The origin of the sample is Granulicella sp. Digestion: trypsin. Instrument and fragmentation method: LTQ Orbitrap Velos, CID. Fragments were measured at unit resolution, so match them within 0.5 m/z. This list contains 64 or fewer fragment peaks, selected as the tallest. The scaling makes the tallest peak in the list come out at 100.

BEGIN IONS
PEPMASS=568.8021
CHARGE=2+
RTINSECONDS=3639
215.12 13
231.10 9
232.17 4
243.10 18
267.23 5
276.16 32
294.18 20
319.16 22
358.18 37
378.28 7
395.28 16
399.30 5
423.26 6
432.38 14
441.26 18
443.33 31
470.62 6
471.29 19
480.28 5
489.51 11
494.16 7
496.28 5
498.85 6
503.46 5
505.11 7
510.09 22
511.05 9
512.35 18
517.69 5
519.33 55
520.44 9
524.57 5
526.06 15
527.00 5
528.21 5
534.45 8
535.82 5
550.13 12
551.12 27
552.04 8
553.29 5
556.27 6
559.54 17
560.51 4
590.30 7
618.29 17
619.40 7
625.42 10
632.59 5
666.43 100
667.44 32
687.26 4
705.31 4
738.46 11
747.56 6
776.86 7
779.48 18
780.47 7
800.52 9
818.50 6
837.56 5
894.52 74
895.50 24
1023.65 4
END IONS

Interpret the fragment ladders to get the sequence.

At charge 2+, a precursor m/z of 568.8021 gives a neutral mass of 1135.590 Da.

The y ladder begins at 19.018 (water plus a proton) and is read from the C-terminus:
y2 232.17: +213.15 = possibly G + R, or N + V
y3 319.16: +86.99 = S
y4 432.38: +113.22 = L/I
y5 519.33: +86.95 = S
y6 666.43: +147.10 = F
y7 779.48: +113.05 = L/I
y8 894.52: +115.04 = D
y9 1023.65: +129.13 = E
From the last y ion to the whole peptide (MH+): 112.95 = L/I

b series | from N-terminus | start H+ (1.007):
b2 243.10: +242.09 = possibly E + L/I, or K/Q + N
b3 358.18: +115.08 = D
b4 471.29: +113.11 = L/I
b5 618.29: +147.00 = F
b6 705.31: +87.02 = S
b7 818.50: +113.19 = L/I
Going from the last b ion to the whole peptide (MH+ minus water): 300.09 = possibly H + Y, or N + W

The steps fix LEDLFSLS[213.15], where a mass stands for residues that they leave open. Any L could be I.

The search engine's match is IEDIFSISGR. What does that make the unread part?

Gap 213.15 -> GR (213.123)
Calculated mass 1135.587 Da; observed 1135.590 Da.

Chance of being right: 0.99
What each peak is:
ion	m/z
a2 or y2-NH3	215.12
y2	232.17
b2	243.10
y3	319.16
b3	358.18
y4	432.38
a4	443.33
b4	471.29
y9^2	512.35
y5	519.33
y5 13C	520.44
b5	618.29
b5 13C	619.40
y6	666.43
y6 13C	667.44
b6	705.31
y7	779.48
y7 13C	780.47
b7-H2O	800.52
b7	818.50
y8	894.52
y8 13C	895.50
y9	1023.65